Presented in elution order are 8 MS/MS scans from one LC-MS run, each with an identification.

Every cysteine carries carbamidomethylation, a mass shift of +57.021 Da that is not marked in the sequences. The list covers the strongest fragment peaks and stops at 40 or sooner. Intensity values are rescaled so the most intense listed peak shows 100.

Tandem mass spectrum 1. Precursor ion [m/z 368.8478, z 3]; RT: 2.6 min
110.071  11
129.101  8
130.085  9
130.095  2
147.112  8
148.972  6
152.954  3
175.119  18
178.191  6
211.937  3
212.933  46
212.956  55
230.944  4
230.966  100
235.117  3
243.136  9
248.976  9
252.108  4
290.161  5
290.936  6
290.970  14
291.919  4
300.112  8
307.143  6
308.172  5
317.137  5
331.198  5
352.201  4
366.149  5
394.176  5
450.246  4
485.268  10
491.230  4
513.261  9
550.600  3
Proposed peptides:
1) CRPVTPSCK	highly likely
Error: -0.0 ppm
Bond coverage: 6 of 8
What each peak is: 129.101 y1-H2O; 130.085 y1-NH3; 147.112 y1; 300.112 b2-NH3; 307.143 y2; 317.137 b2; 394.176 y3; 485.268 a4; 491.230 y4; 513.261 b4

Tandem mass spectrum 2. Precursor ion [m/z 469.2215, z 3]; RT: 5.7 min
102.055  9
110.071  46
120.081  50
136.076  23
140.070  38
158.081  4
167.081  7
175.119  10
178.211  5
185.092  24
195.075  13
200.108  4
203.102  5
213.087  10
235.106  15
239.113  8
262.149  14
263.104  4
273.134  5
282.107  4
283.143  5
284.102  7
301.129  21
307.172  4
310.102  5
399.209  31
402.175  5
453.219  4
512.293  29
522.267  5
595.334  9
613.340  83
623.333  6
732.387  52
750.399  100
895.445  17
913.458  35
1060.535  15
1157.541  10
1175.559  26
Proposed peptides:
1) ETDFYHTLHSR	almost certain
Error: +0.3 ppm
Bond coverage: 9 of 10
What each peak is: 102.055 a1; 110.071 immonium H; 120.081 immonium F; 136.076 immonium Y; 175.119 y1; 200.108 y3++; 203.102 a2; 213.087 b2-H2O; 235.106 int(DF-CO); 239.113 int(HT); 262.149 y2; 263.104 int(DF); 273.134 int(YH-CO); 301.129 int(YH); 307.172 y5++; 399.209 y3; 402.175 int(YHT); 512.293 y4; 595.334 y5-H2O; 613.340 y5; 732.387 y6-H2O; 750.399 y6; 895.445 y7-H2O; 913.458 y7; 1060.535 y8; 1157.541 y9-H2O; 1175.559 y9

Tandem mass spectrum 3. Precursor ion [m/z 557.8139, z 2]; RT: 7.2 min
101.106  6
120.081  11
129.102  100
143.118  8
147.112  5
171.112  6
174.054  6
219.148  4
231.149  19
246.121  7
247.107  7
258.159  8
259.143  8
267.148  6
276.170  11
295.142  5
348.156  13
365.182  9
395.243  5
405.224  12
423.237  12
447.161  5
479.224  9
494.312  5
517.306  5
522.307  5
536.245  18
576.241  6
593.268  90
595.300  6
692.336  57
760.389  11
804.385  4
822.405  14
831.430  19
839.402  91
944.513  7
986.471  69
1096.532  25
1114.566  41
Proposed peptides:
1) AVLANETGLAR	highly likely
Error: -0.9 ppm
Bond coverage: 4 of 10
What each peak is: 143.118 a2; 171.112 b2; 517.306 y5; 760.389 y7; 831.430 y8; 944.513 y9

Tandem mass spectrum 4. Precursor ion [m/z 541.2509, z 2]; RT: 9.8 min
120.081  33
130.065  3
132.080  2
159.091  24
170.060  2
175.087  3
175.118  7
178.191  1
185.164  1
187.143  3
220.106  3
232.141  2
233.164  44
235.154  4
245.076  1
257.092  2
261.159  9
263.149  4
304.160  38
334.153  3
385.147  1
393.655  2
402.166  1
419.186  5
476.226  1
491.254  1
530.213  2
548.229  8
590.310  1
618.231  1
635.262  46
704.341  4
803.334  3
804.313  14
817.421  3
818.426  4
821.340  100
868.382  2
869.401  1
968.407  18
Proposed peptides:
1) LFWSEDER	almost certain
Error: -0.3 ppm
Bond coverage: 7 of 7
What each peak is: 120.081 immonium F; 159.091 immonium W; 175.118 y1; 233.164 a2; 245.076 int(ED); 261.159 b2; 304.160 y2; 334.153 int(FW); 419.186 y3; 548.229 y4; 618.231 y5-NH3; 635.262 y5; 803.334 y6-H2O; 804.313 y6-NH3; 821.340 y6; 968.407 y7

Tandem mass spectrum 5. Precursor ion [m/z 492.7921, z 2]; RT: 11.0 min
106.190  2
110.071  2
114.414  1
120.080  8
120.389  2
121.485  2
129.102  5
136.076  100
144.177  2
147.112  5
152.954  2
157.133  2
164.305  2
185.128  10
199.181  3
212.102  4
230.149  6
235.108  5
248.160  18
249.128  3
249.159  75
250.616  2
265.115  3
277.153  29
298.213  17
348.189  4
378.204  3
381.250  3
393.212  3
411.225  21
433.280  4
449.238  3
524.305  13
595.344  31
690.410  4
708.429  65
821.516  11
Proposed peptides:
1) YLIALYTK	almost certain
Error: +0.5 ppm
Bond coverage: 7 of 7
What each peak is: 129.102 y1-H2O; 136.076 immonium Y; 147.112 y1; 157.133 int(IA-CO); 185.128 int(IA); 230.149 y2-H2O; 248.160 y2; 249.159 a2; 277.153 b2; 298.213 int(LIA); 348.189 int(ALY); 378.204 int(LYT); 393.212 y3-H2O; 411.225 y3; 449.238 int(ALYT); 524.305 y4; 595.344 y5; 690.410 y6-H2O; 708.429 y6; 821.516 y7

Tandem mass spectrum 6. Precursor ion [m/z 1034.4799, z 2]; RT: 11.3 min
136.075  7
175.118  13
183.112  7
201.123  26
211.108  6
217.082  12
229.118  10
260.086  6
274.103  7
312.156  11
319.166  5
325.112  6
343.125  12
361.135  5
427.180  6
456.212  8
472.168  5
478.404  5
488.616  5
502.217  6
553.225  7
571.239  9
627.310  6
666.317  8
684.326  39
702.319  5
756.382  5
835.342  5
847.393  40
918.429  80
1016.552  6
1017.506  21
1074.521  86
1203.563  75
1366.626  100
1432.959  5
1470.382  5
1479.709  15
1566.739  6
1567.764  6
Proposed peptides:
1) EVTDGSLYEGVAYGSYTTR	almost certain
Error: +1.0 ppm
Bond coverage: 12 of 18
What each peak is: 136.075 immonium Y; 175.118 y1; 201.123 a2; 211.108 b2-H2O; 217.082 int(TD); 229.118 b2; 260.086 int(DGS); 274.103 int(TDG); 312.156 b3-H2O; 361.135 int(TDGS); 427.180 b4-H2O; 502.217 b5; 571.239 b6-H2O; 627.310 y5; 666.317 y6-H2O; 684.326 y6; 847.393 y7; 918.429 y8; 1017.506 y9; 1074.521 y10; 1203.563 y11; 1366.626 y12; 1479.709 y13; 1566.739 y14

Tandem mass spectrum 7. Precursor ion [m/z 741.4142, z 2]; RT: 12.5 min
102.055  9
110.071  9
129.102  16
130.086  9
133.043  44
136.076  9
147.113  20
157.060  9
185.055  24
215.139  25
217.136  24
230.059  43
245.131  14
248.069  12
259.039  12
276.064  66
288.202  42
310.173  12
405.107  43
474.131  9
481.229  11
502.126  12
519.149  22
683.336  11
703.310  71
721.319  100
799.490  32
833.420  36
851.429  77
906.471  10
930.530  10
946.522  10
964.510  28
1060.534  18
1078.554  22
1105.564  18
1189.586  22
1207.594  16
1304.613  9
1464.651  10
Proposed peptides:
1) MLLGHMPTVELLK	highly likely
Error: -0.5 ppm
Bond coverage: 4 of 12
What each peak is: 102.055 immonium E; 110.071 immonium H; 129.102 y1-H2O; 130.086 y1-NH3; 147.113 y1; 217.136 a2; 245.131 b2; 683.336 b6; 799.490 y7; 930.530 y8

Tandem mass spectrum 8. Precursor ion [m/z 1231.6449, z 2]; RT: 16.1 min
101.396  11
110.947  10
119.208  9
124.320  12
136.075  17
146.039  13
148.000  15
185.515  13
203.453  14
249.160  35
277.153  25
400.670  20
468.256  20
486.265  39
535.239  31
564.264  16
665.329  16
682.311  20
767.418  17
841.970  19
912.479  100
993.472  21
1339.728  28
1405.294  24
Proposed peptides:
1) YLEEFITNITNVLPETVHTTK	highly likely
Error: +0.5 ppm
Bond coverage: 6 of 20
What each peak is: 136.075 immonium Y; 249.160 a2; 277.153 b2; 468.256 y4-H2O; 486.265 y4; 535.239 b4; 665.329 int(PETVHT); 682.311 b5; 912.479 y8; 993.472 b8-NH3; 1339.728 y12

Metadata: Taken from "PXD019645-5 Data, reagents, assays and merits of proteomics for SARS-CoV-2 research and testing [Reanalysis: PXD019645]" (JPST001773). Deep-scale proteomes of cell line models used in SARS-CoV-2 research (Calu-3, Caco-2, ACE2-transfected A549, Vero E6) and proteome changes upon viral infection of Vero E6 cells, reanalysed here. Peptides were produced with trypsin as the protease. Data acquired on Orbitrap Fusion Lumos.